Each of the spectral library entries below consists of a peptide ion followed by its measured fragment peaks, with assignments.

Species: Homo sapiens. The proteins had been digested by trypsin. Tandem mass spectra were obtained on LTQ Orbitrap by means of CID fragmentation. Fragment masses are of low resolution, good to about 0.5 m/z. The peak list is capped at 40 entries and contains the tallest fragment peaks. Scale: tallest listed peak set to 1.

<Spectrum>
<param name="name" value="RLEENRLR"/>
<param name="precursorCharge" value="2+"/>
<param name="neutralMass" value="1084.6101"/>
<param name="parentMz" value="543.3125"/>
<mzs>317.1 399.3 400.3 408.9 429.0 448.0 449.0 456.6 457.4 465.5 498.2 504.8 505.5 511.1 512.0 512.8 513.6 514.7 517.1 518.0 522.5 525.0 526.2 527.1 528.3 529.6 531.6 534.7 535.6 558.6 564.3 627.7 630.2 642.4 669.5 687.5 816.6 894.5 911.8 929.7</mzs>
<intensities>0.038 0.076 0.026 0.073 0.041 0.026 0.060 0.067 0.023 0.491 0.025 0.075 0.038 0.027 0.024 0.025 0.641 0.035 0.041 0.035 0.116 0.180 0.299 0.035 0.113 0.066 0.033 1.000 0.144 0.030 0.027 0.021 0.021 0.032 0.022 0.029 0.021 0.023 0.025 0.065</intensities>
<label>"" "b(3)" "b(3) M+1" "" "" "" "" "" "" "y(7)++" "" "" "" "" "" "" "" "" "" "" "" "" "" "" "b(4)" "" "" "prec-H2O++" "" "" "" "" "" "b(5)" "y(5)-H2O" "y(5)" "y(6)" "b(7)-NH3" "" "y(7)"</label>
</Spectrum>
Match confidence: very high, 99%

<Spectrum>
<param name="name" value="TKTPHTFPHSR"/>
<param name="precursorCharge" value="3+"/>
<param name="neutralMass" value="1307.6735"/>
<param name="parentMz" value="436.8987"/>
<mzs>129.0 230.2 248.7 318.2 323.0 324.9 342.2 343.1 375.2 376.5 389.3 390.0 391.6 397.1 398.5 407.3 410.3 413.9 416.5 418.2 419.1 421.6 423.6 425.1 425.9 427.5 428.5 430.9 441.5 480.8 490.0 496.3 497.5 522.3 531.3 532.0 540.5 643.4 744.5 754.6</mzs>
<intensities>0.047 0.148 0.091 0.092 0.048 0.111 0.055 0.141 0.048 0.048 0.085 0.066 0.053 0.046 0.200 0.148 0.082 0.056 0.165 0.165 0.155 0.066 0.064 1.000 0.065 0.208 0.074 0.064 0.217 0.125 0.199 0.420 0.087 0.094 0.147 0.145 0.332 0.083 0.049 0.073</intensities>
<label>"" "b(2)" "y(4)++" "" "" "b(6)-H2O++" "" "" "" "" "" "" "" "" "b(7)-H2O++" "b(7)++" "b(4)-H2O" "" "" "" "" "" "" "" "" "" "" "" "y(7)++" "y(8)-H2O++" "y(8)++" "y(4)" "" "" "y(9)-H2O++" "" "y(9)++" "y(5)" "y(6)" ""</label>
</Spectrum>
Match confidence: very high, 99%